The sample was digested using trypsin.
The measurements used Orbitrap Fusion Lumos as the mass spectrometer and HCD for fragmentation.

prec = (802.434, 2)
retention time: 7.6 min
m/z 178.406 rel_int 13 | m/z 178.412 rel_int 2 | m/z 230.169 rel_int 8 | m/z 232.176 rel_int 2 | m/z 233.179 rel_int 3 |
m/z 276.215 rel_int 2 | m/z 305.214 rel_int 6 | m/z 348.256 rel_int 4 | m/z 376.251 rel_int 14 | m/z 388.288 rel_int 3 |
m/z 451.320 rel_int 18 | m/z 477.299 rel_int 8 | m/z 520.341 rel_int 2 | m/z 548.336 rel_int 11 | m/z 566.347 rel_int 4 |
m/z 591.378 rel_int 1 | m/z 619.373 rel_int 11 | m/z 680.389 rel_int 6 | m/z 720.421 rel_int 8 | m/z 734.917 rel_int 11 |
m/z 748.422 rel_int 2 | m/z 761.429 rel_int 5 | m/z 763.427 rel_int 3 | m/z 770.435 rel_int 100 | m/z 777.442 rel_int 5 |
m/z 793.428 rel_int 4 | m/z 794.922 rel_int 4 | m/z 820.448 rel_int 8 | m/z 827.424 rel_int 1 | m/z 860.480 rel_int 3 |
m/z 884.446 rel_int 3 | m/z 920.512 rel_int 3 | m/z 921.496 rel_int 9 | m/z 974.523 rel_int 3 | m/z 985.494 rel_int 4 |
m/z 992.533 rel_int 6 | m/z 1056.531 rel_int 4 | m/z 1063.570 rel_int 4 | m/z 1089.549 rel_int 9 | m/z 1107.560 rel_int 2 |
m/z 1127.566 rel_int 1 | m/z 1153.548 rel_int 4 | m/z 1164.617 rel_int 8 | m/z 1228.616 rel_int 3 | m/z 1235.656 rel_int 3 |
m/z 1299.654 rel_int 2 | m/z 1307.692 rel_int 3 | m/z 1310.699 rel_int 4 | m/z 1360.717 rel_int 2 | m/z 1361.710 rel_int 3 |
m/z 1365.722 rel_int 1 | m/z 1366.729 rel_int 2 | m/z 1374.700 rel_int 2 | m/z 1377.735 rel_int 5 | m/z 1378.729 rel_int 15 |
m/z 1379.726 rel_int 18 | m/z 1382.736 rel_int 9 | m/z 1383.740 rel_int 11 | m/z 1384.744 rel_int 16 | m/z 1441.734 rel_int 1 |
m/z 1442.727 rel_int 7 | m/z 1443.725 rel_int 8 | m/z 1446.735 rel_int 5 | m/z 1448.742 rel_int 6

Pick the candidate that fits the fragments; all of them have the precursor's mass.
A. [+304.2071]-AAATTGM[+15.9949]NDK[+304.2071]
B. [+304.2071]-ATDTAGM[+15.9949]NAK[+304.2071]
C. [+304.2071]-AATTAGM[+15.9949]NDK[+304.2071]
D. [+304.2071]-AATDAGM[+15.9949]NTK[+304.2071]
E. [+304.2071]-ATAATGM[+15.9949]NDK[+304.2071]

The peptide is [+304.2071]-ATAATGM[+15.9949]NDK[+304.2071] (E). Matched ions (b and y): 12 for A, 6 for B, 12 for C, 6 for D and 16 for E.

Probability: 0.99
Fragment assignments:
ion	m/z
y1	451.320
y2	566.347
y3	680.389
y4	827.424
y5	884.446
y6	985.494
y7	1056.531
y8	1127.566
y9	1228.616
b1	376.251
b2	477.299
b3	548.336
b4	619.373
b5	720.421
b6	777.442
b9	1153.548
y4-CH4SO	763.427
y5-CH4SO	820.448
y6-CH4SO	921.496
y7-CH4SO	992.533
y8-CH4SO	1063.570
y9-CH4SO	1164.617
b7-CH4SO	860.480
b8-CH4SO	974.523
b9-CH4SO	1089.549
a1	348.256
a3	520.341
a4	591.378
prec-CH4SO²⁺	770.435
prec-H2O²⁺	793.428
tag ion	305.214